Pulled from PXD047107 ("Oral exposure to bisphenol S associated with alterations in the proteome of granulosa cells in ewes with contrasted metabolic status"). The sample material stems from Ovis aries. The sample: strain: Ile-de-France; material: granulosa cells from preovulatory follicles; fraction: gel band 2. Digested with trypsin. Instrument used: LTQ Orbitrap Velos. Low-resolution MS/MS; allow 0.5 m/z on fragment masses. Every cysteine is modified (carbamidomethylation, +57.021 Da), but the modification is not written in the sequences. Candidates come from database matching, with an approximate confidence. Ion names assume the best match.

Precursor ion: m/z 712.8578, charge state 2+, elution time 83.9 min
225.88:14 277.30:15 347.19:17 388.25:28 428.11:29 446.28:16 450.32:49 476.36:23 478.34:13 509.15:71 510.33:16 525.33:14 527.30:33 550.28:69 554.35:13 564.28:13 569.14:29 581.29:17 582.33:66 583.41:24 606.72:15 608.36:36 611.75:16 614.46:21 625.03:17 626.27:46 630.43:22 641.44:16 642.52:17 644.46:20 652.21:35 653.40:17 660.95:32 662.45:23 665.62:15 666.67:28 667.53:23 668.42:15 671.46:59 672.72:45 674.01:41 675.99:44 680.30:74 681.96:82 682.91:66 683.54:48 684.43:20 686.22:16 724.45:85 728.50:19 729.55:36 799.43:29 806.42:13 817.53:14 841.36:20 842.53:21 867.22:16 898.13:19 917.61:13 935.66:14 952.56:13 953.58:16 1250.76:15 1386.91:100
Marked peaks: {"y4": 446.28, "y6 +AL": 630.43, "y9 +VD[+37.9469]A": 953.58, "y13++": 662.45, "b7": 724.45, "b13": 1250.76, "y4-H2O or y8++": 428.11}
Peptide: TGEAIVDAALSALR + a calcium ion in place of two protons (+37.947 Da) (site open), possible, 40%
Neutral mass: 1423.701 Da